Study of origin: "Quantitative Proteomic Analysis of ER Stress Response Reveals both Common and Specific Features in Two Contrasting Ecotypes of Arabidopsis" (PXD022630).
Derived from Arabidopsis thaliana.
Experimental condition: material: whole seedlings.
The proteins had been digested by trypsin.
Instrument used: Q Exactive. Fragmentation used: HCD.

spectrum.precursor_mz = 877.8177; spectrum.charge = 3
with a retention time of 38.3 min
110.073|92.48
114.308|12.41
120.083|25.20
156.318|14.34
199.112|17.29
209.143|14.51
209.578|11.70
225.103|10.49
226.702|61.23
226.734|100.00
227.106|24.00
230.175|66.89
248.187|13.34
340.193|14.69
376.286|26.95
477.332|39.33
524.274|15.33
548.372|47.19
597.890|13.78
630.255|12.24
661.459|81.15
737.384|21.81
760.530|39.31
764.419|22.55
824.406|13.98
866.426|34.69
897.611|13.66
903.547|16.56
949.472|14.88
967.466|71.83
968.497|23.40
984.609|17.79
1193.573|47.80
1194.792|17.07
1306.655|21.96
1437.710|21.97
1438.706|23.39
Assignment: [TMT6plex]-GYATDETPELMPLSHVLATK[TMT6plex], probability 99%
Modified residues: a TMT 6/10/11-plex tag on the N-terminus and a TMT 6/10/11-plex tag on K20; Molecular formula: C112[13C]8H193N25[15N]2O36S; Cleavages seen: 12 of 19; Precursor neutral mass: 2630.431 Da; Order not shown by the fragments: G1-D5, P8-E9, P12-L13, S14-H15
Labelled peaks: 110.07 (immonium H) | 199.11 (internal-TP) | 225.10 (internal-SH) | 227.11 (internal-PE) | 230.18 (intact tag) | 340.19 (internal-PEL) | 376.29 (y1) | 477.33 (y2) | 548.37 (y3) | 597.89 (y9 2+) | 661.46 (y4) | 737.38 (b5) | 760.53 (y5) | 866.43 (b6) | 949.47 (b7-H2O) | 967.47 (b7) | 984.61 (y7) | 1193.57 (b9) | 1306.66 (b10) | 1437.71 (b11) | 1438.71 (b11 M+1)